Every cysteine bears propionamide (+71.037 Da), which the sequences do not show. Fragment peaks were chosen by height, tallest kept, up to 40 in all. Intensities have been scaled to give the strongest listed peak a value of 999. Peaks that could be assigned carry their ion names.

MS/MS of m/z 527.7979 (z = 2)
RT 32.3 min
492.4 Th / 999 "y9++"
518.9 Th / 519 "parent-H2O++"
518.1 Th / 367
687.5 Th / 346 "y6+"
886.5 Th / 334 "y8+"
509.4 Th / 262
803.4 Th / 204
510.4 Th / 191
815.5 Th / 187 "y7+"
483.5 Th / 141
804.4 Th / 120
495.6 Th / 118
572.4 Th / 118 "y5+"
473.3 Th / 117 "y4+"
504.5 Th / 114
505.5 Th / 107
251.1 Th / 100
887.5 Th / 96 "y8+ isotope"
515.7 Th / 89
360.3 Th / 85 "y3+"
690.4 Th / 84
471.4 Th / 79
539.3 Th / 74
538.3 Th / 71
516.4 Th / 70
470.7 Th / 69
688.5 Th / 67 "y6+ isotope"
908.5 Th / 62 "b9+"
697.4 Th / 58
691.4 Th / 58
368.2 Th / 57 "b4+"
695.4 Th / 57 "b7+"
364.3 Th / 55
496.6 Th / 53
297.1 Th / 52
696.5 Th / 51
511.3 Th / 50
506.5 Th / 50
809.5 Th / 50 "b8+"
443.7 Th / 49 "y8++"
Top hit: APAQDVINVK (99%)
Modifications: none
Matched intensity: 54%
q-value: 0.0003
Protein: Peptidase T, M20B family (CD630_35210, Q181C0)
Location: 177-186
Species: Clostridioides difficile
Observed mass: 1053.581 Da

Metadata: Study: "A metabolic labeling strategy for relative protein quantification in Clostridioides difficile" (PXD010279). Sample: Clostridioides difficile 630. The sample: strain: 630Δerm; material: cells; extract: cytosolic protein fraction; medium: brain heart infusion (BHI) complex medium; time: late exponential phase; internal standard: 15N-labelled cells grown on 15N-CDCM. Enzyme used for proteolysis: trypsin. The peptide ions were fragmented by CID; the mass spectrometer was LTQ Orbitrap Velos. Low-resolution MS/MS; allow 0.5 m/z on fragment masses.